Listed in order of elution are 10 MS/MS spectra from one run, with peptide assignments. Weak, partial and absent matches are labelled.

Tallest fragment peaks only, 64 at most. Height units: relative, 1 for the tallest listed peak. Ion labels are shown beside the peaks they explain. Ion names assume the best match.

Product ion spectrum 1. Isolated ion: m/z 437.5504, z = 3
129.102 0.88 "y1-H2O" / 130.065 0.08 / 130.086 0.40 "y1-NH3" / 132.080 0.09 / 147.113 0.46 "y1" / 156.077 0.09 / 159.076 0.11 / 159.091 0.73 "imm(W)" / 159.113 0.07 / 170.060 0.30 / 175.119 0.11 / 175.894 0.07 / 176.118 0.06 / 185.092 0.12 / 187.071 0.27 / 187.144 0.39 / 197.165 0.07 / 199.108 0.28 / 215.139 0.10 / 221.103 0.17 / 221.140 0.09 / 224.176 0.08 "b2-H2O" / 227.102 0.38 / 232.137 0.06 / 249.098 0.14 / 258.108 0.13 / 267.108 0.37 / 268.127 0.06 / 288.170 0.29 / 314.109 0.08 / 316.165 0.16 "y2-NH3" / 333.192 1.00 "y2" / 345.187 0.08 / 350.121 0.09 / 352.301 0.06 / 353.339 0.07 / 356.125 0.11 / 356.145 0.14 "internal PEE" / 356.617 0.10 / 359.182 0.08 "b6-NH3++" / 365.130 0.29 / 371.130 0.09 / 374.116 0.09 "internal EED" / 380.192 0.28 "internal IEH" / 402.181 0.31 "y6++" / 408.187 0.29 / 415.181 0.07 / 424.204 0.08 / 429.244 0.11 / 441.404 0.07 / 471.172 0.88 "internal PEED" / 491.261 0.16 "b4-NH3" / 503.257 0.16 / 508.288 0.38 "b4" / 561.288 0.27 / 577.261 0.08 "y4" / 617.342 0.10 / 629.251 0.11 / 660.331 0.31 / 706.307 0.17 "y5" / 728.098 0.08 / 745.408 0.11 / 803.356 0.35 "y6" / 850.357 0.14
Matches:
#1 KIEHPEEDWK | 0.99

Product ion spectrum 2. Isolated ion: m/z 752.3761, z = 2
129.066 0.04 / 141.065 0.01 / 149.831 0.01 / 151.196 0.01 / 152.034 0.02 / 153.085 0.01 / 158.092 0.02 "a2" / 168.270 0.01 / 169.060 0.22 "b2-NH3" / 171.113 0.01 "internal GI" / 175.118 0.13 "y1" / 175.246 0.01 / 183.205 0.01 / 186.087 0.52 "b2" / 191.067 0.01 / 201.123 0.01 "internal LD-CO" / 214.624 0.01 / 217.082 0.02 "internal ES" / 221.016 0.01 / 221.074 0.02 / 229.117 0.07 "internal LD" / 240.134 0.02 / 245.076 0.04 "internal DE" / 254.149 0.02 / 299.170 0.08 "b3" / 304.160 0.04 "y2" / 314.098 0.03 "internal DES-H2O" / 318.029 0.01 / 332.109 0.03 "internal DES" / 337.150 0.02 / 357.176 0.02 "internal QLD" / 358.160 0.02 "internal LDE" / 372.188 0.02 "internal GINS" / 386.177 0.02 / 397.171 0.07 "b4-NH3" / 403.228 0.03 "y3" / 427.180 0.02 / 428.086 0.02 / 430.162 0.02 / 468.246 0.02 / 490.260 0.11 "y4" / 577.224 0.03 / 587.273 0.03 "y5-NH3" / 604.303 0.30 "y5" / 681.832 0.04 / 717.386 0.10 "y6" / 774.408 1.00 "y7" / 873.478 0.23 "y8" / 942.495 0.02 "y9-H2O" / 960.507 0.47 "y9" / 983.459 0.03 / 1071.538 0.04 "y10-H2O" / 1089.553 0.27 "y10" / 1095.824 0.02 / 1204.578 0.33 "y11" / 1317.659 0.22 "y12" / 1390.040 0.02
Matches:
#1 GQLDESVGINSVER selected as M+1 | 0.99

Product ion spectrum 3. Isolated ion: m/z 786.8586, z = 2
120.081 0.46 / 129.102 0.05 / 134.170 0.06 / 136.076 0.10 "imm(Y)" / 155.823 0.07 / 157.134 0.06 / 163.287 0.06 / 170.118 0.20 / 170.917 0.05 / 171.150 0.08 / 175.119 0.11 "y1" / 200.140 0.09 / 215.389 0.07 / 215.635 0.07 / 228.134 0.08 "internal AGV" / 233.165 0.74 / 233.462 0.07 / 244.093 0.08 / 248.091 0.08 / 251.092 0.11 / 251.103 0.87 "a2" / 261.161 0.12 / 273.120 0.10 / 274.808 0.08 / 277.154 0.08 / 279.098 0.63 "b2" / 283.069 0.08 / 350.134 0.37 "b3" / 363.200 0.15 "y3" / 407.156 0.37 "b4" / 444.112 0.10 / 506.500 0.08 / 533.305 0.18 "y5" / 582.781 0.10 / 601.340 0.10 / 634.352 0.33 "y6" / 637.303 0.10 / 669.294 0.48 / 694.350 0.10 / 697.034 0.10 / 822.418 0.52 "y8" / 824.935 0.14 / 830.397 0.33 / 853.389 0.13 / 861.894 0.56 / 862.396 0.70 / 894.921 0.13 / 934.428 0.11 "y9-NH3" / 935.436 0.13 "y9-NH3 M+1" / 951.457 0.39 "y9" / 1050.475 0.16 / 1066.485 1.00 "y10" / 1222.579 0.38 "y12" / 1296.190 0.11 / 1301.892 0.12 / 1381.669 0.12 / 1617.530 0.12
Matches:
#1 DYAGVDEGMTGISTR selected as M+1 | 0.99

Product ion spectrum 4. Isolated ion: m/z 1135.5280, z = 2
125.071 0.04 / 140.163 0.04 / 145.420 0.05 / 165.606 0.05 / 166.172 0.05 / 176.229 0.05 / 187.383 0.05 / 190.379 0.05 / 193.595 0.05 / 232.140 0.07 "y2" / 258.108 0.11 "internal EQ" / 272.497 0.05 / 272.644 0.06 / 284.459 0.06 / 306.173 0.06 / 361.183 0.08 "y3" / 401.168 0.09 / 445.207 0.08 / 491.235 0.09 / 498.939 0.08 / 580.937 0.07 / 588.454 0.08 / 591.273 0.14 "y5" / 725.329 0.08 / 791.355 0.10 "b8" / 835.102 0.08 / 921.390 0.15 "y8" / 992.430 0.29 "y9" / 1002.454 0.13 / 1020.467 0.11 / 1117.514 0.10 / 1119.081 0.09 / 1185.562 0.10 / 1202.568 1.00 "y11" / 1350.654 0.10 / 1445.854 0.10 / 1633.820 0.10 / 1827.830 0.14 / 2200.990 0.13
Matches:
#1 LAAEGYGEQFPIATNDTEEGR selected as M+2 | 0.90

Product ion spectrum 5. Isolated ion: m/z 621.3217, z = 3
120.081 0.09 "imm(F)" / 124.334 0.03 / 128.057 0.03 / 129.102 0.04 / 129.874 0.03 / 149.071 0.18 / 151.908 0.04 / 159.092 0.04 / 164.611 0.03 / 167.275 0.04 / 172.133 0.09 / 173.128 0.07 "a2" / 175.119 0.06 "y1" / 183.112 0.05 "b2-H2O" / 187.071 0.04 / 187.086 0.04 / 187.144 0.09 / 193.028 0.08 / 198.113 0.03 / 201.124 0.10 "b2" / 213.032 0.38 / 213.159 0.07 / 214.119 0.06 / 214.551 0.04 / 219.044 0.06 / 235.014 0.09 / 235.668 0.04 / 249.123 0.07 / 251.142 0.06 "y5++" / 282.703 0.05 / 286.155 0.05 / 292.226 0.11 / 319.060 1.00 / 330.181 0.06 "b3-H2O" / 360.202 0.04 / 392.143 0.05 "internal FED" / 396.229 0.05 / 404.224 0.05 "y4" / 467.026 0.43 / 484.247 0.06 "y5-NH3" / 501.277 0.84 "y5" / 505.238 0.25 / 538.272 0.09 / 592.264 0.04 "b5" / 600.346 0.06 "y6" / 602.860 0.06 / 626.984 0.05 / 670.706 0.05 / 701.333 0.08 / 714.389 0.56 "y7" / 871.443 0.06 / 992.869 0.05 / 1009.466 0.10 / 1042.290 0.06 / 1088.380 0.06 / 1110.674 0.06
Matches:
#1 VTFEDINQTVNVPAGTR selected as M+1 | 0.90

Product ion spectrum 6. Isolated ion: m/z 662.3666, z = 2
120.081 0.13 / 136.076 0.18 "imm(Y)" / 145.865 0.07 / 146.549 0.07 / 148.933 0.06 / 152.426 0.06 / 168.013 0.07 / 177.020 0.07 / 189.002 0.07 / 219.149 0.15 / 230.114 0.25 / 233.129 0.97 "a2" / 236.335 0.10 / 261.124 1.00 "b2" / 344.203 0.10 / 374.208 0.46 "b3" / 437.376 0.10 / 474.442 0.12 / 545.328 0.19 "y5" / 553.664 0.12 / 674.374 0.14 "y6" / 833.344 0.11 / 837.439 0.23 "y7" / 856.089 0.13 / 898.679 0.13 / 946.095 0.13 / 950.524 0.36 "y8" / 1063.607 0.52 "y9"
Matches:
#1 PYLIYEGLVEK | 0.99

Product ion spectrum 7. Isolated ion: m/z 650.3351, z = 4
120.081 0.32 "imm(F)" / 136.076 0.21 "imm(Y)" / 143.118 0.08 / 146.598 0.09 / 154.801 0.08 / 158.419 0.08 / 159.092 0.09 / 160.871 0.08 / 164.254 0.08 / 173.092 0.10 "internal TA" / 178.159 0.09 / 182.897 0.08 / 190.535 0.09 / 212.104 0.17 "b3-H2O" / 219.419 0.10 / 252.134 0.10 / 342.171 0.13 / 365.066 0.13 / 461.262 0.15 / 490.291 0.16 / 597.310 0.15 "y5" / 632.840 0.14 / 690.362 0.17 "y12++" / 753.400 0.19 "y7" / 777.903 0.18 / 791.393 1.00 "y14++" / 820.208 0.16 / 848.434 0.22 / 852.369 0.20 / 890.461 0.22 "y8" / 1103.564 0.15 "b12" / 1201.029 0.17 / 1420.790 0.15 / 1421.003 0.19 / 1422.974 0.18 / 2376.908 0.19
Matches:
#1 AGTAGISPTFISDYLNVHGVHGEVR selected as M+1 | 0.90

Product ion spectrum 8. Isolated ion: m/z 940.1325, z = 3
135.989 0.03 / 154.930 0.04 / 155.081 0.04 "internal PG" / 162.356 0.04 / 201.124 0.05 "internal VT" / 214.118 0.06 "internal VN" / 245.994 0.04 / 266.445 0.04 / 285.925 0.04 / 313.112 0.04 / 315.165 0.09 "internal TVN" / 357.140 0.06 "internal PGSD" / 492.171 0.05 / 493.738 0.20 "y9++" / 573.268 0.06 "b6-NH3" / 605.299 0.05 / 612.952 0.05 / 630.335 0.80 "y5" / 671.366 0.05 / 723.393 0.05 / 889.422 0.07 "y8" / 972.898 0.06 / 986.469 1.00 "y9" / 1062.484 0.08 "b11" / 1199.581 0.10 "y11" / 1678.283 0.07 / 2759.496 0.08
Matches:
#1 VFSANAVNDSGVASVTVNVPGSDPATWR selected as M+1 | 0.60
#2 other | 0.40

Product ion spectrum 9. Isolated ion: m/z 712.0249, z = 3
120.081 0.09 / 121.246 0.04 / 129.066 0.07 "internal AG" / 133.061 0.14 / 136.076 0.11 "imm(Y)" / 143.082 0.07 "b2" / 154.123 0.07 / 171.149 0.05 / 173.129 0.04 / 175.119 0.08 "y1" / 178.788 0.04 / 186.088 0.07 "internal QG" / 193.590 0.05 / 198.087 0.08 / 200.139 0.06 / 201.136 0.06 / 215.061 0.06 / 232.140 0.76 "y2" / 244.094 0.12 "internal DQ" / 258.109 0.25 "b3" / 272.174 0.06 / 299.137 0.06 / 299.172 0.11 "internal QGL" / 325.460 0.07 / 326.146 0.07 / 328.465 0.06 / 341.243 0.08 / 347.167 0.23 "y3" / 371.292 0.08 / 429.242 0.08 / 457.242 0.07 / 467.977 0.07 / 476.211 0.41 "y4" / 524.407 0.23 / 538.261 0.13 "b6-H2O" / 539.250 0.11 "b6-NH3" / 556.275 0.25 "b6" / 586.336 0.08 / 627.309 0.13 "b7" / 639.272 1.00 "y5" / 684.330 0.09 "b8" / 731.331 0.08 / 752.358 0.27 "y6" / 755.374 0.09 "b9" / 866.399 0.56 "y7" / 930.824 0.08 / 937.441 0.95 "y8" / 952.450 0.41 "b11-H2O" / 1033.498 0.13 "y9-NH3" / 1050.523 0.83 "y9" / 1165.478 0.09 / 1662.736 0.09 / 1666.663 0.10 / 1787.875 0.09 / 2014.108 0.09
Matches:
#1 AADQGLAGAQSILANLYEDGR selected as M+1 | 0.99

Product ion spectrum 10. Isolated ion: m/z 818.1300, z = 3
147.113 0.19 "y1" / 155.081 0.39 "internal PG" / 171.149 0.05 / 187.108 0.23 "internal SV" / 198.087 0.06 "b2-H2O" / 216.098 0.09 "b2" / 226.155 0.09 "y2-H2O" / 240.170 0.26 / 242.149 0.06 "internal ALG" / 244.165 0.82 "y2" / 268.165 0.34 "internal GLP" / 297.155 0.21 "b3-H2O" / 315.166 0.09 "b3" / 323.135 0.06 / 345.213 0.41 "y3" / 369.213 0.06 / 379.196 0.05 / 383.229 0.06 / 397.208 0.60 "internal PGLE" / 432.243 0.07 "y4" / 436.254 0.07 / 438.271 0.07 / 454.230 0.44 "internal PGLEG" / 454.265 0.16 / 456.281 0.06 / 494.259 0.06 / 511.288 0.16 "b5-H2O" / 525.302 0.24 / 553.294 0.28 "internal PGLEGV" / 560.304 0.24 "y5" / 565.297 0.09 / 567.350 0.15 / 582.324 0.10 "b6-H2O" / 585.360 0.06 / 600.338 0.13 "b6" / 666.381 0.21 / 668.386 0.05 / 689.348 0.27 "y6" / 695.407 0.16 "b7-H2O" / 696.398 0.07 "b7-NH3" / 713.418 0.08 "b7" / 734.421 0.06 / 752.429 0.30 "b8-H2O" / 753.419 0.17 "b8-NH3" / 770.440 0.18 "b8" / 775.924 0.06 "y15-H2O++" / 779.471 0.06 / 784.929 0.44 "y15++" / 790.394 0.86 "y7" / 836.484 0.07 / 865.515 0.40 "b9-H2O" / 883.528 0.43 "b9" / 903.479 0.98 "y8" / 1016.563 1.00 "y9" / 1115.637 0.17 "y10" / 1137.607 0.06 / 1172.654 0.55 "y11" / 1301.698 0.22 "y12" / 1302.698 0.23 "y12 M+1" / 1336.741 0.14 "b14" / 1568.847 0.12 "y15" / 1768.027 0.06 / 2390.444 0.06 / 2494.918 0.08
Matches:
#1 QSVLTALGLPGLEGVLLTEQSTPK selected as M+1 | 0.99

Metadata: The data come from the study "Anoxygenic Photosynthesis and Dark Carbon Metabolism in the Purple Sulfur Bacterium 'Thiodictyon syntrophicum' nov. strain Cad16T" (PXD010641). Sample source (organism): Candidatus Thiodictyon syntrophicum str. Cad16. Purple sulfur bacterium str. Cad16T cultures were incubated in dialysis bags in the Lake Cadagno chemocline for three months. Samples were taken during day (light) and night (dark) to compare the proteome by label-free quantitative proteomics. For digestion, trypsin was used. Tandem mass spectra were obtained on Q Exactive by means of HCD fragmentation.